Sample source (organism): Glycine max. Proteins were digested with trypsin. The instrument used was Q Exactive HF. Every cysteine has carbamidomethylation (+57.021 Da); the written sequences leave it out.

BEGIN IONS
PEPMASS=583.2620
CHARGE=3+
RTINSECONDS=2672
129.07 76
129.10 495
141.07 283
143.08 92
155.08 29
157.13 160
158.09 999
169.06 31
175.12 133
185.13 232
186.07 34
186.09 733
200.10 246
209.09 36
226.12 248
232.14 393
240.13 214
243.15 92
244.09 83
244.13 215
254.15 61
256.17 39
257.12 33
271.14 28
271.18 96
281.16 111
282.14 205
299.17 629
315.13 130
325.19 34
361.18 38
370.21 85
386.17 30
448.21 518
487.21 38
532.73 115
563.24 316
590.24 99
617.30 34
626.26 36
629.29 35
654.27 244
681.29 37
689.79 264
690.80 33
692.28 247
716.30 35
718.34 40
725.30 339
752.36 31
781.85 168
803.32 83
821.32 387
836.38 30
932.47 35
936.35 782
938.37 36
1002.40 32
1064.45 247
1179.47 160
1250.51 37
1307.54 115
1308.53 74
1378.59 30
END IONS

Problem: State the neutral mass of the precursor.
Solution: Neutral mass = 3 × (m/z − 1.00728) = 1746.764 Da.

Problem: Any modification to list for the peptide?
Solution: Modifications to report: none.

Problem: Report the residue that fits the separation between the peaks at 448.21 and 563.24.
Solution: The gap comes to 115.03. The residue that fits is aspartate (D), residue mass 115.03.

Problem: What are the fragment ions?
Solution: 129.07 (int AG), 143.08 (int AA), 157.13 (int AL-CO), 158.09 (a2+), 169.06 (b2-NH3+), 175.12 (y1+), 185.13 (int AL), 186.09 (b2+), 200.10 (int AAG), 232.14 (y2+), 244.09 (int GAD), 244.13 (int DK), 256.17 (int ALA), 271.14 (int AAGA), 271.18 (a3+), 281.16 (b3-H2O+), 282.14 (b3-NH3+), 299.17 (b3+), 361.18 (y3+), 370.21 (b4+), 448.21 (y4+), 532.73 (y9++), 563.24 (y5+), 590.24 (y10++), 654.27 (y12++), 689.79 (y13++), 692.28 (y6+), 716.30 (y14-H2O++), 725.30 (y14++), 781.85 (y15++), 803.32 (y7-H2O+), 821.32 (y7+), 936.35 (y8+), 1064.45 (y9+), 1179.47 (y10+), 1250.51 (y11+), 1307.54 (y12+)

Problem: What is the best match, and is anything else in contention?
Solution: NALAAGADKDEEDSEGR (0.99)

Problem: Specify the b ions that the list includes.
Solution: b2, b3 and b4.

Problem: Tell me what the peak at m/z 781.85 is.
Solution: At m/z 781.85: y15++, corresponding to the last 15 residues (LAAGADKDEEDSEGR), charge 2+.

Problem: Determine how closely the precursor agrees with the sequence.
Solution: Theoretical m/z = 583.2625, thus error = -0.8 ppm.